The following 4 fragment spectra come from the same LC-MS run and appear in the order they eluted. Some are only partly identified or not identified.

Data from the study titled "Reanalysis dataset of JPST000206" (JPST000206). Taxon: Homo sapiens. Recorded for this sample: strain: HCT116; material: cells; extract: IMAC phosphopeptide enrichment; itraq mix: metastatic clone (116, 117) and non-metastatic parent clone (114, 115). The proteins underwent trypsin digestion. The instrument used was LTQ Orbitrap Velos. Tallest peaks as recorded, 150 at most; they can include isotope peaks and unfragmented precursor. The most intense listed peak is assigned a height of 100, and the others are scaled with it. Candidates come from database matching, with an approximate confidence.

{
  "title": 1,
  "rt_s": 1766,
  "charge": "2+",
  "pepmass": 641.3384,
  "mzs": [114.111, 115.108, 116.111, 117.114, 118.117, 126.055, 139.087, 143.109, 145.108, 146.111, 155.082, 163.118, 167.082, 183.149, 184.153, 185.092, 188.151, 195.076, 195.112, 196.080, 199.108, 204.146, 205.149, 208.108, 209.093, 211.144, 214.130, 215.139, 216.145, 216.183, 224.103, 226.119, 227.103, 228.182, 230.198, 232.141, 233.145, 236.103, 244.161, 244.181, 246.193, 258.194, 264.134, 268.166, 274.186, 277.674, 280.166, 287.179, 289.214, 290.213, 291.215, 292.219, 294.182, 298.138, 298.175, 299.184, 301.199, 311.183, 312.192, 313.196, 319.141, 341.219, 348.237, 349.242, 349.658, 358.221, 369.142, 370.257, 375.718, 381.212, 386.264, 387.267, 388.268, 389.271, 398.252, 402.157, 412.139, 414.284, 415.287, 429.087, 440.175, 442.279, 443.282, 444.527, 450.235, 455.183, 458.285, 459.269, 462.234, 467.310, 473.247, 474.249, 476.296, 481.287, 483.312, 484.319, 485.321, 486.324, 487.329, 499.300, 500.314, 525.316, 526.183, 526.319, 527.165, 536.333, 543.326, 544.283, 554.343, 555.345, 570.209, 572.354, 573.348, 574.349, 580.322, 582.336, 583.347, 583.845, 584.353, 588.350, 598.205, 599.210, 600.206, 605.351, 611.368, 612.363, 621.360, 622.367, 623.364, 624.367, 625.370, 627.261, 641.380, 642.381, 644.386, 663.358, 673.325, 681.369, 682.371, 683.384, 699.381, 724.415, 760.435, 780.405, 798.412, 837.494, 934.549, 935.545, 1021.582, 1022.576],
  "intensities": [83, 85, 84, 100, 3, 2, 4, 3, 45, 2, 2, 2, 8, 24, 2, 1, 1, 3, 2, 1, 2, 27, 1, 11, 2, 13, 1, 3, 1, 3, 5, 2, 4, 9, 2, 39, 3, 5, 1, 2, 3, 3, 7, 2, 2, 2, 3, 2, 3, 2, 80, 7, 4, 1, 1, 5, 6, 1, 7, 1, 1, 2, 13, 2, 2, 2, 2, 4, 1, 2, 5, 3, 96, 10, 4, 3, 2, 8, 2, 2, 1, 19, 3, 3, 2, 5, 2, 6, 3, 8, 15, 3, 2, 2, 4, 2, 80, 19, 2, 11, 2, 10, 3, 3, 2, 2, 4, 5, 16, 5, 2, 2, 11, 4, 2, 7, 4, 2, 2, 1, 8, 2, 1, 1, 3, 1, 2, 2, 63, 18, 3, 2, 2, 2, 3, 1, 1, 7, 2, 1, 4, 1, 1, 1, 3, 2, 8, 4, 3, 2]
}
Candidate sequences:
  [iTRAQ4plex]-SPITSS[Phospho]PPK[iTRAQ4plex] - 80%
  [iTRAQ4plex]-SPITS[Phospho]SPPK[iTRAQ4plex] - 20%
Species: Homo sapiens
Ions assigned (top candidate): 114.111 [reporter]; 115.108 [reporter]; 116.111 [reporter]; 117.114 [reporter]; 118.117 [reporter isotope]; 145.108 [cleaved tag]; 146.111 [cleaved tag isotope]; 183.149 [int. PI-CO]; 184.153 [int. PI-CO isotope]; 195.112 [int. PP]; 204.146 [a1]; 205.149 [a1 isotope]; 211.144 [int. PI]; 215.139 [int. IT]; 232.141 [b1]; 233.145 [b1 isotope]; 274.186 [y1-NH3]; 277.674 [y4-H3PO4^2]; 291.215 [y1]; 292.219 [y1 isotope]; 294.182 [int. PIT-H2O]; 301.199 [a2]; 311.183 [b2-H2O]; 312.192 [int. PIT]; 313.196 [int. PIT isotope]; 370.257 [y2-H2O]; 388.268 [y2]; 389.271 [y2 isotope]; 414.284 [a3]; 415.287 [a3 isotope]; 442.279 [b3]; 443.282 [b3 isotope]; 467.310 [y3-H2O]; 485.321 [y3]; 486.324 [y3 isotope]; 487.329 [y3 2nd isotope]; 525.316 [b4-H2O]; 526.319 [b4-H2O isotope]; 543.326 [b4]; 554.343 [y4-H3PO4]; 555.345 [y4-H3PO4 isotope]; 699.381 [b6-H3PO4]

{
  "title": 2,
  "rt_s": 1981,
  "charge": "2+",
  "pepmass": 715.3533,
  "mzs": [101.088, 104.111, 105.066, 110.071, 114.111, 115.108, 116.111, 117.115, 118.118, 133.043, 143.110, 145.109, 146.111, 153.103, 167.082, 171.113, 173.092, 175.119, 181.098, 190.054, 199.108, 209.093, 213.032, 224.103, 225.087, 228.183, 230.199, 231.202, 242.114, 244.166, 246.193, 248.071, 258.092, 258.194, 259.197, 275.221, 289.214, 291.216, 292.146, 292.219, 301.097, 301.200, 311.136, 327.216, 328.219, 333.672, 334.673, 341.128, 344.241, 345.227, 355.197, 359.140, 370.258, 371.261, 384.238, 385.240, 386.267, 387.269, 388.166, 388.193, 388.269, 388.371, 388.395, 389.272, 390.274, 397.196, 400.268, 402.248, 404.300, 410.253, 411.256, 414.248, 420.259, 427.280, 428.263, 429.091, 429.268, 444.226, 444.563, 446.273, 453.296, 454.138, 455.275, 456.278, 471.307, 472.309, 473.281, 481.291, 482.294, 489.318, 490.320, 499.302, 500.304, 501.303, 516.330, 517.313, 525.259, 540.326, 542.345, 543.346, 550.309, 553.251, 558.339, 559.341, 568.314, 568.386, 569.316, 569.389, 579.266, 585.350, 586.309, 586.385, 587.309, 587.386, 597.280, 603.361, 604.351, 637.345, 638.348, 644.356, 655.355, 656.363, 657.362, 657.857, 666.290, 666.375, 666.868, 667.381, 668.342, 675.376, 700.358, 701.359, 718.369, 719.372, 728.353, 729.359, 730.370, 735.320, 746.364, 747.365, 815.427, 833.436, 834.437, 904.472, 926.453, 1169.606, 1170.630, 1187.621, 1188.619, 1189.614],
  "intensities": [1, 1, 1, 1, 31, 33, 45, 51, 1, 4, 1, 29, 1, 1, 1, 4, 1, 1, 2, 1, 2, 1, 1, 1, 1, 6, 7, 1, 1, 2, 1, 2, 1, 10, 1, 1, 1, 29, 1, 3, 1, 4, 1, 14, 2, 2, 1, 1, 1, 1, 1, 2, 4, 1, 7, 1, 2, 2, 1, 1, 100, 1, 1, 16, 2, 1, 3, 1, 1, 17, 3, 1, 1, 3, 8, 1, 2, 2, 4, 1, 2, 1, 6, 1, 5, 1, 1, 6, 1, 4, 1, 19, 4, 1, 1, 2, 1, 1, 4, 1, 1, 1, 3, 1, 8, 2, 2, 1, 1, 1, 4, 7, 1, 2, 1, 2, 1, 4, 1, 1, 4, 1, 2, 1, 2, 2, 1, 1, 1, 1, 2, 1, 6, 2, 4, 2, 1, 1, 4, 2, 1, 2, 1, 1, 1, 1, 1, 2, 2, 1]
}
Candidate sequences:
  [iTRAQ4plex]-LS[Phospho]TASC[Carbamidomethyl]PTPK[iTRAQ4plex] - 55%
  [iTRAQ4plex]-LST[Phospho]ASC[Carbamidomethyl]PTPK[iTRAQ4plex] - 45%
Species: Homo sapiens
Ions assigned (top candidate): 114.111 [reporter]; 115.108 [reporter]; 116.111 [reporter]; 117.115 [reporter]; 118.118 [reporter isotope]; 133.043 [imm. C(cam)]; 145.109 [cleaved tag]; 146.111 [cleaved tag isotope]; 171.113 [int. PT-CO]; 173.092 [int. TA]; 181.098 [int. PT-H2O]; 199.108 [int. PT]; 230.199 [a1]; 231.202 [a1 isotope]; 248.071 [int. SC[Carbamidomethyl]]; 258.092 [int. C[Carbamidomethyl]P]; 258.194 [b1]; 259.197 [b1 isotope]; 291.216 [y1]; 292.219 [y1 isotope]; 327.216 [b2-H3PO4]; 328.219 [b2-H3PO4 isotope]; 341.128 [int. C[Carbamidomethyl]PT-H2O]; 359.140 [int. C[Carbamidomethyl]PT]; 370.258 [y2-H2O]; 371.261 [y2-H2O isotope]; 388.269 [y2]; 389.272 [y2 isotope]; 390.274 [y2 2nd isotope]; 397.196 [a2]; 428.263 [b3-H3PO4]; 429.268 [b3-H3PO4 isotope]; 444.226 [y7-NH3^2]; 471.307 [y3-H2O]; 472.309 [y3-H2O isotope]; 489.318 [y3]; 490.320 [y3 isotope]; 499.302 [b4-H3PO4]; 500.304 [b4-H3PO4 isotope]; 501.303 [b4-H3PO4 2nd isotope]; 579.266 [b4-H2O]; 597.280 [b4]; 666.375 [prec-H3PO4^2]; 746.364 [b6-H3PO4]; 747.365 [b6-H3PO4 isotope]; 815.427 [y6-H2O]; 833.436 [y6]; 834.437 [y6 isotope]; 904.472 [y7]

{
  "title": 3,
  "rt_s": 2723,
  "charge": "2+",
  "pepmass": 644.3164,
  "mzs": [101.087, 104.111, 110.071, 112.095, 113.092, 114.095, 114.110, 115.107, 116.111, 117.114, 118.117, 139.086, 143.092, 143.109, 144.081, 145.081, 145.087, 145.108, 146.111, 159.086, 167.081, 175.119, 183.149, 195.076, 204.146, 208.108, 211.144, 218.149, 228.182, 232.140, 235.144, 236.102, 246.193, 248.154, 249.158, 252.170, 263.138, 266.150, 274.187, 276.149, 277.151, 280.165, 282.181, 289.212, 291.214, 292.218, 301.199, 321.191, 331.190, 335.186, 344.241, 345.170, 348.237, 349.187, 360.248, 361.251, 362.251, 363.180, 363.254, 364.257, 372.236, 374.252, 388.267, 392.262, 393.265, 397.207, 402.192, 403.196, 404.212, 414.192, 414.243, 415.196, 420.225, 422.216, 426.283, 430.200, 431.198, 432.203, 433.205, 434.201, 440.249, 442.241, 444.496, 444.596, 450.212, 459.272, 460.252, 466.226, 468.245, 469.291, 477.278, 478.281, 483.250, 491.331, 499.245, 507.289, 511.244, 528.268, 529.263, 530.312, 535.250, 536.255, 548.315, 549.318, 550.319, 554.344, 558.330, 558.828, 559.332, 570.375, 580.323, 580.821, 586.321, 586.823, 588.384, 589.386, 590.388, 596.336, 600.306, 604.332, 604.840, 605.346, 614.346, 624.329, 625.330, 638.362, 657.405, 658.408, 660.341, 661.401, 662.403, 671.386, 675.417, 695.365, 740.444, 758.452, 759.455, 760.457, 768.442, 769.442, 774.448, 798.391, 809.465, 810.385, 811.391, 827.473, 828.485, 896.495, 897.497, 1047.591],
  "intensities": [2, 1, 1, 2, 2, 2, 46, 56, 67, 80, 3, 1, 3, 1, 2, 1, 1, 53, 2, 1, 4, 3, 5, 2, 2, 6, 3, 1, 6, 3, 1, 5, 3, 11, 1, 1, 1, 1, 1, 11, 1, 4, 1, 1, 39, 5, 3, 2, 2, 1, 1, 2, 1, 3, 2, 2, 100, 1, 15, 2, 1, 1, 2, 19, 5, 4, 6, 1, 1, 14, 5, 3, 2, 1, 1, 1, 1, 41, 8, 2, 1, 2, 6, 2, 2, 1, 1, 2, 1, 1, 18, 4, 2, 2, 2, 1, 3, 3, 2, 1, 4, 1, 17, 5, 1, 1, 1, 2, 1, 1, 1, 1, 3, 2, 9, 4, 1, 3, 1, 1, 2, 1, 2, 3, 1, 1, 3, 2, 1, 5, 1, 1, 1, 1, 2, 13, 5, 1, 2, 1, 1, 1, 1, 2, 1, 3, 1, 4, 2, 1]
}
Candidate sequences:
  [iTRAQ4plex]-MSS[Phospho]PLADAK[iTRAQ4plex] - 99%
PTMs: an iTRAQ 4-plex tag on the N-terminus, phosphorylation on S3 and an iTRAQ 4-plex tag on K9
Calculated monoisotopic mass: 1286.6185 Da
Backbone bonds with an ion: 8 of 8
Species: Homo sapiens
Order taken from the database: none
Ions assigned: 114.110 [reporter]; 115.107 [reporter]; 116.111 [reporter]; 117.114 [reporter]; 118.117 [reporter isotope]; 145.108 [cleaved tag]; 146.111 [cleaved tag isotope]; 183.149 [int. PL-CO]; 211.144 [int. PL]; 248.154 [a1]; 249.158 [a1 isotope]; 266.150 [y4-NH3^2]; 274.187 [y1-NH3]; 276.149 [b1]; 277.151 [b1 isotope]; 282.181 [int. PLA]; 291.214 [y1]; 292.218 [y1 isotope]; 335.186 [a2]; 344.241 [y2-H2O]; 345.170 [b2-H2O]; 362.251 [y2]; 363.180 [b2]; 363.254 [y2 isotope]; 364.257 [y2 2nd isotope]; 397.207 [int. PLAD]; 414.243 [y7-H3PO4^2]; 432.203 [b3-H3PO4]; 433.205 [b3-H3PO4 isotope]; 459.272 [y3-H2O]; 460.252 [y3-NH3]; 468.245 [int. PLADA]; 477.278 [y3]; 478.281 [y3 isotope]; 548.315 [y4]; 549.318 [y4 isotope]; 550.319 [y4 2nd isotope]; 661.401 [y5]; 662.403 [y5 isotope]; 740.444 [y6-H2O]; 758.452 [y6]; 759.455 [y6 isotope]; 760.457 [y6 2nd isotope]; 827.473 [y7-H3PO4]

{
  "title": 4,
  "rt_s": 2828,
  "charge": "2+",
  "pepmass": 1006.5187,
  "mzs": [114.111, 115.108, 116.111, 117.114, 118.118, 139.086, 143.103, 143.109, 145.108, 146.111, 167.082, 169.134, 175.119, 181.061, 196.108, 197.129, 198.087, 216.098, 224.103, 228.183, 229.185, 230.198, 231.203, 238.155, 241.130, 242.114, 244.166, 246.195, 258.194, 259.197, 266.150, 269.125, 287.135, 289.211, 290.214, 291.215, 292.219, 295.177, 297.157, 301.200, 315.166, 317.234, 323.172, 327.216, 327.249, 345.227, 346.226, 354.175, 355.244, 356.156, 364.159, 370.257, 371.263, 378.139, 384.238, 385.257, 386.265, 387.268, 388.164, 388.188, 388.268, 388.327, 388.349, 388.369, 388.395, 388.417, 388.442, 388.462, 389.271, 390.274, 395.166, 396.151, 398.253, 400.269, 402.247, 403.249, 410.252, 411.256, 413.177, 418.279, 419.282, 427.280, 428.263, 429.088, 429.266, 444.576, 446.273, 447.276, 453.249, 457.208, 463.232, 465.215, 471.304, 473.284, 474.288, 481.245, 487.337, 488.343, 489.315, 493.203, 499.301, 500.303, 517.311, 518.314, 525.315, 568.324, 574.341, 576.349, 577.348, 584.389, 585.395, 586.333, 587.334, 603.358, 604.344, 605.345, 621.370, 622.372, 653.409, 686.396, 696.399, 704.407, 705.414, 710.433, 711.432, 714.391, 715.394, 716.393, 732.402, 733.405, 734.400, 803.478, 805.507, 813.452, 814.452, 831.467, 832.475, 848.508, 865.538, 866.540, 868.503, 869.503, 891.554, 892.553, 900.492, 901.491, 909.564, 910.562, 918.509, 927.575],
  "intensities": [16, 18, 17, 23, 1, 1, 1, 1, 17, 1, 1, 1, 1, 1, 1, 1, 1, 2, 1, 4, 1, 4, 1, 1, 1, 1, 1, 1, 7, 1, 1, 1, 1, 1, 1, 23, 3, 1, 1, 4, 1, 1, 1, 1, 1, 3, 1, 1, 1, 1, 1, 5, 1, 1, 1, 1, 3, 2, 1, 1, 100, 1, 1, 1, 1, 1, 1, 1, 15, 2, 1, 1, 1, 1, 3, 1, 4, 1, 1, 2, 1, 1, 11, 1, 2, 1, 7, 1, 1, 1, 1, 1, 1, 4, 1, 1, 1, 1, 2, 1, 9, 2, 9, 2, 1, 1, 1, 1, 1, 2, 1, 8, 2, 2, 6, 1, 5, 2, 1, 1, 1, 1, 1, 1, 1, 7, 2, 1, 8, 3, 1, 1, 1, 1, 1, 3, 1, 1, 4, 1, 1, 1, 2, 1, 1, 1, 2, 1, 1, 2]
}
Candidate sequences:
  [iTRAQ4plex]-ISTASQVSQGTGS[Phospho]PVPK[iTRAQ4plex] - 85%
  [iTRAQ4plex]-ISTASQVSQGT[Phospho]GSPVPK[iTRAQ4plex] - 10%
  [iTRAQ4plex]-ISTASQVS[Phospho]QGTGSPVPK[iTRAQ4plex] - 5%
PTMs: an iTRAQ 4-plex tag on the N-terminus, phosphorylation on S13 and an iTRAQ 4-plex tag on K17
Calculated monoisotopic mass: 2011.0231 Da
Backbone bonds with an ion: 12 of 16
Species: Homo sapiens
Order taken from the database: Q9-S13
Ions assigned (top candidate): 114.111 [reporter]; 115.108 [reporter]; 116.111 [reporter]; 117.114 [reporter]; 118.118 [reporter isotope]; 145.108 [cleaved tag]; 146.111 [cleaved tag isotope]; 169.134 [int. PV-CO]; 197.129 [int. PV]; 198.087 [int. SQ-H2O]; 216.098 [int. SQ]; 230.198 [a1]; 231.203 [a1 isotope]; 258.194 [b1]; 259.197 [b1 isotope]; 269.125 [int. ASQ-H2O]; 287.135 [int. ASQ]; 291.215 [y1]; 292.219 [y1 isotope]; 297.157 [int. SQV-H2O]; 315.166 [int. SQV]; 317.234 [a2]; 327.216 [b2-H2O]; 345.227 [b2]; 346.226 [b2 isotope]; 370.257 [y2-H2O]; 371.263 [y2-H2O isotope]; 388.268 [y2]; 418.279 [a3]; 419.282 [a3 isotope]; 428.263 [b3-H2O]; 429.266 [b3-H2O isotope]; 446.273 [b3]; 447.276 [b3 isotope]; 487.337 [y3]; 488.343 [y3 isotope]; 489.315 [a4]; 499.301 [b4-H2O]; 500.303 [b4-H2O isotope]; 517.311 [b4]; 518.314 [b4 isotope]; 576.349 [a5]; 577.348 [a5 isotope]; 584.389 [y4]; 585.395 [y4 isotope]; 586.333 [b5-H2O]; 587.334 [b5-H2O isotope]; 604.344 [b5]; 605.345 [b5 isotope]; 653.409 [y5-H3PO4]; 704.407 [a6]; 705.414 [a6 isotope]; 710.433 [y6-H3PO4]; 711.432 [y6-H3PO4 isotope]; 714.391 [b6-H2O]; 715.394 [b6-H2O isotope]; 716.393 [b6-H2O 2nd isotope]; 732.402 [b6]; 733.405 [b6 isotope]; 803.478 [a7]; 831.467 [b7]; 832.475 [b7 isotope]; 868.503 [y8-H3PO4]; 869.503 [y8-H3PO4 isotope]; 900.492 [b8-H2O]; 901.491 [b8-H2O isotope]; 918.509 [b8]